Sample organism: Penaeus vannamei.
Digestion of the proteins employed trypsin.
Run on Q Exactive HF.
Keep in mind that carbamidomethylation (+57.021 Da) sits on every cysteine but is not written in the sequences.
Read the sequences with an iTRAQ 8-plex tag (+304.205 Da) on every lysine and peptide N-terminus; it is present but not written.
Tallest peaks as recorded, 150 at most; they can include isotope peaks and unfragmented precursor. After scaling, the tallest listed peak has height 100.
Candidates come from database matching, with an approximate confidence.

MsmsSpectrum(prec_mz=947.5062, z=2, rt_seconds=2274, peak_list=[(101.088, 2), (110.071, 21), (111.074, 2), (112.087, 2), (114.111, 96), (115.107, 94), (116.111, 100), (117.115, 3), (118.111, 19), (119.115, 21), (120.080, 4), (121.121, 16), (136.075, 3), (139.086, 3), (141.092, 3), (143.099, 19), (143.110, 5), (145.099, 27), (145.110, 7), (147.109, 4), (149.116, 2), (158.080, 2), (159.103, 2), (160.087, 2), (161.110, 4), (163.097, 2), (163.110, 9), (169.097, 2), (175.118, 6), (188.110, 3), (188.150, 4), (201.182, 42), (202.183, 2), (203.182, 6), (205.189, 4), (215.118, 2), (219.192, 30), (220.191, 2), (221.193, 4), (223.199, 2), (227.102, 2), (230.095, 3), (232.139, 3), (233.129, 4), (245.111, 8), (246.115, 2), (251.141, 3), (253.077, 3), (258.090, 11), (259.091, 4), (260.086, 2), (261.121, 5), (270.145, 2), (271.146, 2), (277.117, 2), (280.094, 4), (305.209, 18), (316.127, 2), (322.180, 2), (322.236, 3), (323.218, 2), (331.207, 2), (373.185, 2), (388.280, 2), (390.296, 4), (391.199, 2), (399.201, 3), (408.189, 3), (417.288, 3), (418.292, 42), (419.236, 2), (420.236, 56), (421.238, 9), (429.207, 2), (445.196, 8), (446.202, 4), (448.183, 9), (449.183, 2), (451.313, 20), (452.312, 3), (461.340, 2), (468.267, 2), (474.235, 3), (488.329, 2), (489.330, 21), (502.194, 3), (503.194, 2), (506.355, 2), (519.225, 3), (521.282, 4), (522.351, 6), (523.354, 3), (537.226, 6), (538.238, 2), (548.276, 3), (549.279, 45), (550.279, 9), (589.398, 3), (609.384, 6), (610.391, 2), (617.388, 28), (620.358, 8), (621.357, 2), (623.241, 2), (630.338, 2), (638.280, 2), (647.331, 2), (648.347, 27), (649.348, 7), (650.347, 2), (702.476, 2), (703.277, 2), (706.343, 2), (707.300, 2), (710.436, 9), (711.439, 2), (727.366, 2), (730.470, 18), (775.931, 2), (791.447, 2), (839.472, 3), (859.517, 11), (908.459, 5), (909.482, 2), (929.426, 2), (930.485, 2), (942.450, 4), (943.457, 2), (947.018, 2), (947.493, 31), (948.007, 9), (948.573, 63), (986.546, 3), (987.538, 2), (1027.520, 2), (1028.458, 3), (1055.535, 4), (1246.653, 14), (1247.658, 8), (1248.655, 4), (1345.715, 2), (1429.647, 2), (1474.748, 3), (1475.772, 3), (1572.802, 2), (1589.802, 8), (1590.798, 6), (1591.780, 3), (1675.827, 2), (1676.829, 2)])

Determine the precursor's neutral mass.
Neutral mass: 1892.998 Da; formula: (m/z − 1.00728) × 2.

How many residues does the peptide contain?
11 residues.

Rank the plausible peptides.
N[Deamidated]EVPYFETSAK (confident, 99%)

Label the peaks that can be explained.
114.111 tag reporter, 115.107 tag reporter, 116.111 tag reporter, 117.115 tag reporter, 118.111 tag reporter, 119.115 tag reporter, 121.121 tag reporter, 136.075 imm. Y, 305.209 tag ion, 408.189 int PYF, 420.236 b1+, 421.238 b1+ 13C, 451.313 y1+, 452.312 y1+ 13C, 521.282 a2+, 522.351 y2+, 523.354 y2+ 13C, 549.279 b2+, 550.279 b2+ 13C, 609.384 y3+, 610.391 y3+ 13C, 620.358 a3+, 621.357 a3+ 13C, 630.338 b3-H2O+, 638.280 int PYFET, 648.347 b3+, 649.348 b3+ 13C, 650.347 b3+ 13C2, 710.436 y4+, 711.439 y4+ 13C, 839.472 y5+, 908.459 b5+, 947.493 p++, 986.546 y6+, 1055.535 b6+, 1246.653 y8+, 1247.658 y8+ 13C, 1248.655 y8+ 13C2, 1345.715 y9+, 1474.748 y10+

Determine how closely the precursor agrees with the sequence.
The theoretical m/z is 947.5063, which gives an error of -0.1 ppm.